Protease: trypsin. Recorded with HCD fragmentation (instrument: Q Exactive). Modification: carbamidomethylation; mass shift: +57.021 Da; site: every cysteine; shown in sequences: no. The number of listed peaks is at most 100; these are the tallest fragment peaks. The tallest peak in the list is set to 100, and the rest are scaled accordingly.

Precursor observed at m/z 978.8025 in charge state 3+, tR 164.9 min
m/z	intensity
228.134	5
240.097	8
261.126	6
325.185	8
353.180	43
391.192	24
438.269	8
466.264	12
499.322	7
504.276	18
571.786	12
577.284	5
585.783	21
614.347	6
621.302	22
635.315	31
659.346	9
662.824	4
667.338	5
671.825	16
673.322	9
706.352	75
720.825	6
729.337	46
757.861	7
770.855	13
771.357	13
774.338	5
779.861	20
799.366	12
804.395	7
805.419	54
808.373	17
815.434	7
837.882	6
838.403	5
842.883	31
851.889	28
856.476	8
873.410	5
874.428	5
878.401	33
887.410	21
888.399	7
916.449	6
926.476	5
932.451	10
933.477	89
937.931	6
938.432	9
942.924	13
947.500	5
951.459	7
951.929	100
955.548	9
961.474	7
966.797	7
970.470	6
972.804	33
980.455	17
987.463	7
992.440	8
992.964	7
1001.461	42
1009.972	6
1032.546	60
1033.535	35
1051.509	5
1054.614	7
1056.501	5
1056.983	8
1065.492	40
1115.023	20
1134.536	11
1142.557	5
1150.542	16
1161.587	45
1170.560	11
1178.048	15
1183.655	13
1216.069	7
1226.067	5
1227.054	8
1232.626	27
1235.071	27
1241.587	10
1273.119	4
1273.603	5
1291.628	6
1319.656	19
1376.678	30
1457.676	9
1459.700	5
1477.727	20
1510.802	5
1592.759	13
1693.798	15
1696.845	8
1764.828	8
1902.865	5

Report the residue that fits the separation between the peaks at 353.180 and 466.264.
The two peaks differ by 113.084; this matches leucine or isoleucine (L/I), residue mass 113.084.

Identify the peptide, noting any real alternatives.
[Gln->pyro-Glu]-QQLINSHQTHATDTGSAEVQVAMLSER (prob. 99%)

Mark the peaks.
m/z 391.192: y3
m/z 504.276: y4
m/z 635.315: y5
m/z 706.352: y6
m/z 805.419: y7
m/z 933.477: y8
m/z 1032.546: y9
m/z 1161.587: y10
m/z 1232.626: y11
m/z 1319.656: y12
m/z 1376.678: y13
m/z 1477.727: y14
m/z 1592.759: y15
m/z 1693.798: y16
m/z 1764.828: y17
m/z 951.459: y18++
m/z 1134.536: y21++
m/z 1178.048: y22++
m/z 1235.071: y23++
m/z 240.097: b2
m/z 353.180: b3
m/z 466.264: b4
m/z 667.338: b6
m/z 804.395: b7
m/z 932.451: b8
m/z 1170.560: b10
m/z 585.783: b10++
m/z 1241.587: b11
m/z 621.302: b11++
m/z 671.825: b12++
m/z 1457.676: b13
m/z 729.337: b13++
m/z 779.861: b14++
m/z 808.373: b15++
m/z 851.889: b16++
m/z 887.410: b17++
m/z 1902.865: b18
m/z 951.929: b18++
m/z 1001.461: b19++
m/z 1065.492: b20++
m/z 1115.023: b21++
m/z 1150.542: b22++
m/z 1216.069: b23++
m/z 916.449: y8-NH3
m/z 838.403: y16-H2O++
m/z 1226.067: y23-H2O++
m/z 662.824: b12-H2O++
m/z 720.825: b13-NH3++
m/z 770.855: b14-H2O++
m/z 771.357: b14-NH3++
m/z 799.366: b15-H2O++
m/z 842.883: b16-H2O++
m/z 878.401: b17-H2O++
m/z 942.924: b18-H2O++
m/z 1056.983: b20-NH3++
m/z 325.185: a3
m/z 438.269: a4
m/z 972.804: parent-H2O+++
m/z 228.134: internal IN